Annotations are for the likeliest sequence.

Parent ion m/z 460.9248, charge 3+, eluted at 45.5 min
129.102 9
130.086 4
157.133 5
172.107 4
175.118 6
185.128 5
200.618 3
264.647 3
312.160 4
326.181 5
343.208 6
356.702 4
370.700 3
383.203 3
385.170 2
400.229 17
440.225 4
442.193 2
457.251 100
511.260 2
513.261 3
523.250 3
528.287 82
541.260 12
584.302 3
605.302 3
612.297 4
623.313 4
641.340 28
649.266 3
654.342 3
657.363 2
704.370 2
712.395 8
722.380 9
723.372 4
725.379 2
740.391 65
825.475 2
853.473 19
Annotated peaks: int IA-28 at 157.133, y3(2+) at 172.107, y1 at 175.118, int IA at 185.128, y4(2+) at 200.618, y6(2+) at 264.647, b7-18(2+) at 312.160, y3-17 at 326.181, y3 at 343.208, b8(2+) at 370.700, y4-17 at 383.203, int PEGT at 385.170, y4 at 400.229, y5-17 at 440.225, int PEGTG at 442.193, y5 at 457.251, y6-17 at 511.260, y6 at 528.287, int PEGTGV at 541.260, b6 at 584.302, b7-18 at 623.313, a8 at 712.395, b8-18 at 722.380, b8-17 at 723.372, b8 at 740.391, a9 at 825.475, b9 at 853.473
Shortlist:
* KAPEGTGVIAGGPAR (confidence 0.99)
Formula: C59H101N19O19
Theoretical neutral mass: 1379.7521 Da
Precursor error: +0.3 ppm
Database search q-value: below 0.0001
Source protein: Small ribosomal subunit protein uS5 (rpsE, A0ABV1D8R3)
Residues: 101-115
Organism: Enterocloster hominis
Residues whose order the peaks leave open: K1-T6, G7-V8, P13-A14

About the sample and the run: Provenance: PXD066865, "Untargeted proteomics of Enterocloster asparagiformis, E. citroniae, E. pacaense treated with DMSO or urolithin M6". Digest: trypsin. Data acquired on Orbitrap Fusion.